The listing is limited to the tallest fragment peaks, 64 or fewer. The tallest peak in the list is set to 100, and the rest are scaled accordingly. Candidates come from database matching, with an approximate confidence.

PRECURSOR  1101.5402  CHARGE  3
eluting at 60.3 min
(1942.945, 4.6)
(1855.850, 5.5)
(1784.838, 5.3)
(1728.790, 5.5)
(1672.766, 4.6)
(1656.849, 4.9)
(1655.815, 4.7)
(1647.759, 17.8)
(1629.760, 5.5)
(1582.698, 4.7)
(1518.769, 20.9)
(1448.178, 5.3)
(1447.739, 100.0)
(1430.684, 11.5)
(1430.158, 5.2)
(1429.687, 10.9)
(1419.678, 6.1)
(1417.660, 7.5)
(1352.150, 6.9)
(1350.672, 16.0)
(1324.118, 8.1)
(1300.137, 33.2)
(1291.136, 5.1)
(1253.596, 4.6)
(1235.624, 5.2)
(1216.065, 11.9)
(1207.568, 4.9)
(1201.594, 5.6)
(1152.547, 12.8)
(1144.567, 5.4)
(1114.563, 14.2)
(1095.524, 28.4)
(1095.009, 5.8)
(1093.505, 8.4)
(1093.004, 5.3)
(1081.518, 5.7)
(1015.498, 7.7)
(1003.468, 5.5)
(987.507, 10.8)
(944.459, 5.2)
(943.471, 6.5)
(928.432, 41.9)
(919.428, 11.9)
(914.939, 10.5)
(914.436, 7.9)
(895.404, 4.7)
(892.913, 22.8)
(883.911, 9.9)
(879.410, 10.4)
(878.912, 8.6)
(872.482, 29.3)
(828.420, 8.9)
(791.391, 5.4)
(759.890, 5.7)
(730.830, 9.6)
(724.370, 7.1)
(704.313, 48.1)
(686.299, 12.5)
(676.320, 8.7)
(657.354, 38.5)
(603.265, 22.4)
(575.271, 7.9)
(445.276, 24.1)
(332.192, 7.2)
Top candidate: GFGFGHTPTLVSTDTEHAPSYIDSKPDLGQK
Confidence: 99%
PTMs: none; Theoretical neutral mass: 3301.5891 Da; Intensity explained: 77%; Backbone bonds with an ion: 15 of 30; Neutral mass: 3301.599 Da
Marked peaks:
(1942.945, 4.6) none
(1855.850, 5.5) b18
(1784.838, 5.3) b17
(1728.790, 5.5) none
(1672.766, 4.6) none
(1656.849, 4.9) none
(1655.815, 4.7) y15
(1647.759, 17.8) b16
(1629.760, 5.5) b16-18
(1582.698, 4.7) none
(1518.769, 20.9) y14
(1448.178, 5.3) none
(1447.739, 100.0) y13
(1430.684, 11.5) none
(1430.158, 5.2) none
(1429.687, 10.9) none
(1419.678, 6.1) none
(1417.660, 7.5) b14
(1352.150, 6.9) none
(1350.672, 16.0) y12
(1324.118, 8.1) none
(1300.137, 33.2) y24^2
(1291.136, 5.1) y24-18^2
(1253.596, 4.6) none
(1235.624, 5.2) none
(1216.065, 11.9) b23^2
(1207.568, 4.9) none
(1201.594, 5.6) b12
(1152.547, 12.8) none
(1144.567, 5.4) none
(1114.563, 14.2) b11
(1095.524, 28.4) p-18^3
(1095.009, 5.8) y20^2
(1093.505, 8.4) b21-18^2 iso1
(1093.004, 5.3) b21-18^2
(1081.518, 5.7) none
(1015.498, 7.7) b10
(1003.468, 5.5) none
(987.507, 10.8) y9
(944.459, 5.2) none
(943.471, 6.5) y17^2
(928.432, 41.9) b18^2
(919.428, 11.9) b18-18^2
(914.939, 10.5) none
(914.436, 7.9) none
(895.404, 4.7) none
(892.913, 22.8) b17^2
(883.911, 9.9) b17-18^2
(879.410, 10.4) none
(878.912, 8.6) none
(872.482, 29.3) y8
(828.420, 8.9) y15^2
(791.391, 5.4) none
(759.890, 5.7) y14^2
(730.830, 9.6) none
(724.370, 7.1) y13^2
(704.313, 48.1) b7
(686.299, 12.5) b7-18
(676.320, 8.7) a7
(657.354, 38.5) y6
(603.265, 22.4) b6
(575.271, 7.9) a6
(445.276, 24.1) y4
(332.192, 7.2) y3

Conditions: Species: Nasonia vitripennis. Enzyme used for proteolysis: trypsin. The mass spectrometer used for acquisition was Q Exactive HF.